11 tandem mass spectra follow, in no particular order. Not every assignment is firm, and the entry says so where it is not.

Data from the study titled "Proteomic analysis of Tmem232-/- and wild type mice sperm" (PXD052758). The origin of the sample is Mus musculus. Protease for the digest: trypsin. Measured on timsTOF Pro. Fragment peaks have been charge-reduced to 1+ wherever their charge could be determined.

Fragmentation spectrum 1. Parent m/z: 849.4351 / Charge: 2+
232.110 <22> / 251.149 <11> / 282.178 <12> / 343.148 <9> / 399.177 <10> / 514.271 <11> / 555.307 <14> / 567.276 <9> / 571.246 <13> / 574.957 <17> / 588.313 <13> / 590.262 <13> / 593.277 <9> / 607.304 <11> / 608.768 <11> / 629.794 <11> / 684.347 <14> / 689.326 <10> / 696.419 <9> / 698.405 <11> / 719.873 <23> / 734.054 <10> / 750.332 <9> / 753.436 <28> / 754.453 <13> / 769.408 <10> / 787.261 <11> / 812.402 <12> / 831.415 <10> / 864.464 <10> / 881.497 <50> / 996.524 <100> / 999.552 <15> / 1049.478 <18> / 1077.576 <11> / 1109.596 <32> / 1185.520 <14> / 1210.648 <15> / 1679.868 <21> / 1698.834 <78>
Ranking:
- C[Carbamidomethyl]VLDTIN[Deamidated]QGHATVIR [high, 99%]
Elemental formula: C71H120N22O24S
Organism: Mus musculus
Residues the ladder does not order: L3-D4, H10-R15
Marked peaks:
ion	m/z
y6+	696.419
y7+	753.436
y8+	881.497
y9+	996.524
y10+	1109.596
y10++	555.307
y11+	1210.648
y13++	719.873
y14++	769.408
y8-NH3+	864.464
b5-H2O+	571.246
b6-H2O+	684.347
a2+	232.110

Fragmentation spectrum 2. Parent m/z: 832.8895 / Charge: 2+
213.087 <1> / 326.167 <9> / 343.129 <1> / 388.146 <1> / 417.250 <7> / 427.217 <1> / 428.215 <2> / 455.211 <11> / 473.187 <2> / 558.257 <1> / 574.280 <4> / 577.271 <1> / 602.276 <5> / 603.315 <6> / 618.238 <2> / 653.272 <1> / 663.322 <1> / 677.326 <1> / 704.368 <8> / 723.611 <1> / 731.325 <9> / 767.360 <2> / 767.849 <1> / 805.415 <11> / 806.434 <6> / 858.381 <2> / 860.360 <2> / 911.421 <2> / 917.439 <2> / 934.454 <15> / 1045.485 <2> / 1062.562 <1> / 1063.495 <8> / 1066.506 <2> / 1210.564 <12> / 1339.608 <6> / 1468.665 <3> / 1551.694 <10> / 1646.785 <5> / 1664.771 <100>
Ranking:
- [Delta:H(2)C(2)]-LGEEFEETTADNRK [fairly high, 85%]
- something else [very low, 15%]
Residues the ladder does not order: L1-G2, A10-D11, N12-K14
Marked peaks:
ion	m/z
y3+	417.250
y5+	603.315
y6+	704.368
y7+	805.415
y8+	934.454
y9+	1063.495
y10+	1210.564
y11+	1339.608
y12+	1468.665
b3+	326.167
b4+	455.211
b5+	602.276
b6+	731.325
b7+	860.360
y8-NH3+	917.439
y9-H2O+	1045.485
a4+	427.217
parent+	1664.771

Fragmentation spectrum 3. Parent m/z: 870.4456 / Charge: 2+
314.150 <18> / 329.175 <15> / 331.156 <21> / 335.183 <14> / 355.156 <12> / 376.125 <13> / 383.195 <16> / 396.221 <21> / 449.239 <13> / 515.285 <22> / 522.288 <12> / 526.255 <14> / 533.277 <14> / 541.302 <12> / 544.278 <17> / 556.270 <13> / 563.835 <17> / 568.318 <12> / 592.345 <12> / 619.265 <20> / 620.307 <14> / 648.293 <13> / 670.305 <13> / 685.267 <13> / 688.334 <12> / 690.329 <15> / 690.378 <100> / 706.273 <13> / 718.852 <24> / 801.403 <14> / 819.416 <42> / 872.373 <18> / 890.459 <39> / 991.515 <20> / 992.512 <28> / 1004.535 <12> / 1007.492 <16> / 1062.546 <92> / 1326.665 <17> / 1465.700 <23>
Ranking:
- ALTQTYATAEPFIDAK [fairly high, 90%]
Elemental formula: C79H122N18O26
Organism: Mus musculus
Residues the ladder does not order: A1-Q4, P11-K16
Marked peaks:
ion	m/z
y6+	690.378
y7+	819.416
y8+	890.459
y9+	991.515
y10+	1062.546
y12+	1326.665
b5+	515.285
y7-H2O+	801.403
y13-H2O++	718.852
b4-H2O+	396.221
internal PFIDA	544.278

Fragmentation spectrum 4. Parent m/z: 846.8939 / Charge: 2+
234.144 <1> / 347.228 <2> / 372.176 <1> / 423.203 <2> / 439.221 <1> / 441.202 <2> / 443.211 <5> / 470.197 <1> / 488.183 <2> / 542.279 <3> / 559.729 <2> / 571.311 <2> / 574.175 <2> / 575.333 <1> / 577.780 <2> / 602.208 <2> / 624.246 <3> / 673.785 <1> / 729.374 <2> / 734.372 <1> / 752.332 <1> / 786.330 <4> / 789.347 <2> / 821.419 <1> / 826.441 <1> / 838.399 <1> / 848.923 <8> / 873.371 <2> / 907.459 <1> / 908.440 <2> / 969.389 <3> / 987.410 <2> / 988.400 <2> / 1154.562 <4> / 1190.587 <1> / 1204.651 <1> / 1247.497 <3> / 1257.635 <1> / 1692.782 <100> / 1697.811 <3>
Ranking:
- M[Oxidation]EID[Dehydrated]DLASNMEVISK [very low, 15%]
- M[Oxidation]EIDD[Dehydrated]LASNMEVISK [very low, 15%]
- M[Oxidation]E[Dehydrated]IDDLASNMEVISK [very low, 10%]
- something else [low, 60%]
The site of the modification is ambiguous.
Marked peaks, taking the likeliest candidate:
ion	m/z
y2+	234.144
y3+	347.228
y5+	575.333
y8+	907.459
b5+	602.208
b7+	786.330
b8+	873.371
b9+	987.410
b11+	1247.497
b9-H2O+	969.389
parent+	1692.782

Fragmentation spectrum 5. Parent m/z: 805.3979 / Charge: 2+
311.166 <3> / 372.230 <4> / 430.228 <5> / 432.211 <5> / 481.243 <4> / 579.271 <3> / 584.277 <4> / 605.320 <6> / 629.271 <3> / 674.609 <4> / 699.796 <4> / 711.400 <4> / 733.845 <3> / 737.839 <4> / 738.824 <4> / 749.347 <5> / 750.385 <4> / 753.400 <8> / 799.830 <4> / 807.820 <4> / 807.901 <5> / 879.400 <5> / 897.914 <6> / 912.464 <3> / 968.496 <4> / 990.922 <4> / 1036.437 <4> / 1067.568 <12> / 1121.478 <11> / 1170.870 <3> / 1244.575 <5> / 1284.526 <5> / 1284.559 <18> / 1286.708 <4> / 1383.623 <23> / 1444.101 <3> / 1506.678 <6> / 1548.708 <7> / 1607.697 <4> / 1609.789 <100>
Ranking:
- IIVYNQPYTGYEK with a sodium ion in place of a proton (+21.982 Da) (unlocalised) [low, 40%]
- something else [low, 60%]
Marked peaks:
ion	m/z
y7+	879.400
y9+	1121.478
y10+	1284.559
y11+	1383.623
parent+	1609.789

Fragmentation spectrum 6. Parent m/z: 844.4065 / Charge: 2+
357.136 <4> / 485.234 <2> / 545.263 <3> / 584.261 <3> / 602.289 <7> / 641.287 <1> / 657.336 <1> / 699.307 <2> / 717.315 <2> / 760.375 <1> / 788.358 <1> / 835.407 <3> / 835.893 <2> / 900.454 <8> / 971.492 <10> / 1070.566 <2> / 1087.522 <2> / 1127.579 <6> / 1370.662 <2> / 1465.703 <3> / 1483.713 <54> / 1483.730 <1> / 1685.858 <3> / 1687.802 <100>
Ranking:
- GFP[Oxidation]GADGVAGP[Oxidation]KGPSGER [medium, 75%]
- something else [very low, 25%]
Marked peaks:
ion	m/z
y5+	545.263
y6+	602.289
y9+	900.454
y10+	971.492
y11+	1070.566
y12+	1127.579
y15+	1370.662
y16+	1483.713
b8+	717.315
b9+	788.358
y16-H2O+	1465.703
b8-H2O+	699.307
parent-H2O++	835.407
parent-NH3++	835.893
parent+	1687.802

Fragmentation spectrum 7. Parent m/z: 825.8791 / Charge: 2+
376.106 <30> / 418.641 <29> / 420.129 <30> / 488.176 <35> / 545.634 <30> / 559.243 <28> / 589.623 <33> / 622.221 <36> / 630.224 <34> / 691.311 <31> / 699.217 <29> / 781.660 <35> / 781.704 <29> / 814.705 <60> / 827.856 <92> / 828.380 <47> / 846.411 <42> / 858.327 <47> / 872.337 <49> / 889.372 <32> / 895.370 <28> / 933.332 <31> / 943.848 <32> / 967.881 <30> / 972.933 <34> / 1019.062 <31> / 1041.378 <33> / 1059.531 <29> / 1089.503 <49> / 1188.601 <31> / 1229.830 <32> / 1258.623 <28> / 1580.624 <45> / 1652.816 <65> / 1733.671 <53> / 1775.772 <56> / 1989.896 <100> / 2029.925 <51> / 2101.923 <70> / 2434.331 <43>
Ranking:
- NYDAQVNAQQWADK [medium, 75%]
- something else [very low, 25%]
Marked peaks:
ion	m/z
y7+	846.411
y9+	1059.531
y11+	1258.623
b6+	691.311

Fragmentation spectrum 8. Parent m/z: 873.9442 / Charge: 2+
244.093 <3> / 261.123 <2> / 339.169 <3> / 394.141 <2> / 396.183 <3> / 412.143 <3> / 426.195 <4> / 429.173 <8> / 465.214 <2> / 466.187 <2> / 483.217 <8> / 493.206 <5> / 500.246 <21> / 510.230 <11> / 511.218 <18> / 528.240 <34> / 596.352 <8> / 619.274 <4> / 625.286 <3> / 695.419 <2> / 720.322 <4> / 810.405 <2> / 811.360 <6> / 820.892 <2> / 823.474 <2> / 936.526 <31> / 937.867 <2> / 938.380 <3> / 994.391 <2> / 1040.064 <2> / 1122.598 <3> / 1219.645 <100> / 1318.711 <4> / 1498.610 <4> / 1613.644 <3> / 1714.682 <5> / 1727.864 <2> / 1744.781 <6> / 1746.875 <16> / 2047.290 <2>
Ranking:
- AGDQGVPGEP[Oxidation]GAVGPLGPR [low, 40%]
- something else [low, 60%]
Marked peaks:
ion	m/z
y6+	596.352
y7+	695.419
y9+	823.474
y10+	936.526
y12+	1122.598
y13+	1219.645
y14+	1318.711
b3+	244.093
b5+	429.173
b6+	528.240
b9+	811.360
b5-NH3+	412.143
b6-H2O+	510.230
b6-NH3+	511.218
a6+	500.246
parent+	1746.875

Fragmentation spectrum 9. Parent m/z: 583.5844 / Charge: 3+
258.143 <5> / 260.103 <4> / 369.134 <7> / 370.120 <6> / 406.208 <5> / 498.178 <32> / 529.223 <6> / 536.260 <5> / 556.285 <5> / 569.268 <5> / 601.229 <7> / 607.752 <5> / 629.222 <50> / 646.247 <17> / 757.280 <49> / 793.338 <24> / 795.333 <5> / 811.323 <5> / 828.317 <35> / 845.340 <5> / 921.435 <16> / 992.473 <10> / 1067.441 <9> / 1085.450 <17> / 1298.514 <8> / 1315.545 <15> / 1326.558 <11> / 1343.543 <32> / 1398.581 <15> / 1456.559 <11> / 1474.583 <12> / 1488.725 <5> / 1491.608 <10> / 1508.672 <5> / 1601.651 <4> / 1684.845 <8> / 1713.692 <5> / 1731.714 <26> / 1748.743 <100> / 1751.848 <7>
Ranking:
- QEEE[Dehydrated]MQAKEEEMQK [low, 60%]
- QE[Dehydrated]EEMQAKEEEMQK [very low, 10%]
- QEE[Dehydrated]EMQAKEEEMQK [very low, 10%]
- something else [very low, 20%]
The site of the modification is ambiguous.
Organism: Mus musculus
Marked peaks, taking the likeliest candidate:
ion	m/z
y3+	406.208
y6+	793.338
y7+	921.435
y8+	992.473
b4+	498.178
b5+	629.222
b6+	757.280
b7+	828.317
b9+	1085.450
b10++	607.752
b11+	1343.543
b12+	1474.583
y2-NH3+	258.143
b3-H2O+	369.134
b3-NH3+	370.120
b9-H2O+	1067.441
b12-H2O+	1456.559
a5+	601.229
a11+	1315.545
parent+	1748.743

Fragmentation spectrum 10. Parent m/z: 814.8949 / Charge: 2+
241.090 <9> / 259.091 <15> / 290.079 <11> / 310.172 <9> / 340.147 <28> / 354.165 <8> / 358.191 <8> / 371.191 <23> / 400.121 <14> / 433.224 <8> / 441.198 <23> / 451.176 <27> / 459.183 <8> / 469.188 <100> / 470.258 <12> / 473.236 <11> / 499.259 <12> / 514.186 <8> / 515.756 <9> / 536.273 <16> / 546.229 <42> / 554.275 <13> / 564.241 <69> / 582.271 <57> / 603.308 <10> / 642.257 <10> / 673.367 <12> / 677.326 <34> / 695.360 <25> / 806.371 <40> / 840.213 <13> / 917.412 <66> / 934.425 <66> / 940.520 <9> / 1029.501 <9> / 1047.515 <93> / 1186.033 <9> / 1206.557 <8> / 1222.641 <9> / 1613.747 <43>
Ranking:
- [Glu->pyro-Glu]-EVEELLQEIQC[Carbamidomethyl]EK [medium, 75%]
- something else [very low, 25%]
Marked peaks:
ion	m/z
y4+	564.241
y5+	677.326
y6+	806.371
y7+	934.425
y8+	1047.515
b3+	340.147
b4+	469.188
b5+	582.271
b6+	695.360
y4-H2O+	546.229
y7-NH3+	917.412
y8-H2O+	1029.501
y8-NH3++	515.756
b4-H2O+	451.176
a4+	441.198
a5+	554.275
internal EE	259.091
internal C[Carbamidomethyl]E	290.079
internal LQE	371.191

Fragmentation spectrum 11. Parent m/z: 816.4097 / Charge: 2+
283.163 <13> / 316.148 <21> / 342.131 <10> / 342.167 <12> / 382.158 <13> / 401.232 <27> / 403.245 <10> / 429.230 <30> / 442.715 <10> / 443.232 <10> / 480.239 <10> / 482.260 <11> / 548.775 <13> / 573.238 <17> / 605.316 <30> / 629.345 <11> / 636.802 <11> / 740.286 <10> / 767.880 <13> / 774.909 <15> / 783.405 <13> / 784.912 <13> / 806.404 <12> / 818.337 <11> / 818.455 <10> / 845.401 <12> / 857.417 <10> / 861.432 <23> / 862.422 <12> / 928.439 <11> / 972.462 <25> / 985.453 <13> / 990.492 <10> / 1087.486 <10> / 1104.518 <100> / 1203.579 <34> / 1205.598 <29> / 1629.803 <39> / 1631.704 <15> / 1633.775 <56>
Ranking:
- VTDLVNQQQ[Deamidated]SLEEK [very low, 30%]
- VTDLVNQ[Deamidated]QQSLEEK [very low, 25%]
- VTDLVN[Deamidated]QQQSLEEK [very low, 25%]
- VTDLVNQQ[Deamidated]QSLEEK [very low, 10%]
The site of the modification is ambiguous.
Organism: Mus musculus
Marked peaks, taking the likeliest candidate:
ion	m/z
y5+	605.316
y7+	862.422
y8+	990.492
y9+	1104.518
y10+	1203.579
b3+	316.148
b4+	429.230
y7-NH3+	845.401
y8-H2O+	972.462
y9-NH3+	1087.486